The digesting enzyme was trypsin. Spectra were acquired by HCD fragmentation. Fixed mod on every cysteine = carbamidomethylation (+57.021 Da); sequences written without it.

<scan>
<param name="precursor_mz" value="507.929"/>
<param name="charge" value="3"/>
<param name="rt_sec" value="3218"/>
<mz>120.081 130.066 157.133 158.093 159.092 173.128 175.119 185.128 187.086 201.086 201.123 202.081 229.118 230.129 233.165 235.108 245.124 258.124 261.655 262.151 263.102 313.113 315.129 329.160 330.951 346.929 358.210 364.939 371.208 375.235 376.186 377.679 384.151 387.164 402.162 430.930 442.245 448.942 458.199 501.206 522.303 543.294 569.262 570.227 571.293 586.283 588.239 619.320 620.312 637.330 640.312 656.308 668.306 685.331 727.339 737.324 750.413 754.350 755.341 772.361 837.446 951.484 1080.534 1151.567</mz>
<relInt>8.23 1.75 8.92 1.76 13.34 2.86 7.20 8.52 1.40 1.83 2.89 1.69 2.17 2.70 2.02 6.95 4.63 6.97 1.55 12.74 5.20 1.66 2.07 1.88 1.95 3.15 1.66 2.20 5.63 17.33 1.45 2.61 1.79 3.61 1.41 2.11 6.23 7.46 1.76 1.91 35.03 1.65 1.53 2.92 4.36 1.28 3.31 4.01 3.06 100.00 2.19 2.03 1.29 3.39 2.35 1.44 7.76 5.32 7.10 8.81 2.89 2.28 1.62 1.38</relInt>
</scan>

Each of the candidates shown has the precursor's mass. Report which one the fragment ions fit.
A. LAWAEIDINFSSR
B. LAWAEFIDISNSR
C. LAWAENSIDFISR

C, namely LAWAENSIDFISR. b and y ions matched to peaks: 9 for A, 9 for B and 17 for C.

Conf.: very strong
What each peak is: 120.081 F immonium, 157.133 a2, 158.093 y1-NH3, 159.092 W immonium, 173.128 SI-CO internal, 175.119 y1, 185.128 b2, 201.086 AE internal, 201.123 SI internal, 202.081 NS internal, 229.118 ID internal, 230.129 AW-CO internal, 235.108 DF-CO internal, 245.124 y2-NH3, 258.124 AW internal, 261.655 y4²⁺, 262.151 y2, 263.102 DF internal, 315.129 AEN internal, 329.160 AWA internal, 358.210 y3-NH3, 371.208 b3, 375.235 y3, 376.186 IDF internal, 387.164 WAE internal, 402.162 AENS internal, 442.245 b4, 501.206 WAEN internal, 522.303 y4, 543.294 a5, 571.293 b5, 619.320 y5-H2O, 637.330 y5, 668.306 b6-NH3, 685.331 b6, 750.413 y6, 754.350 b7-H2O, 755.341 b7-NH3, 772.361 b7, 837.446 y7, 951.484 y8, 1080.534 y9, 1151.567 y10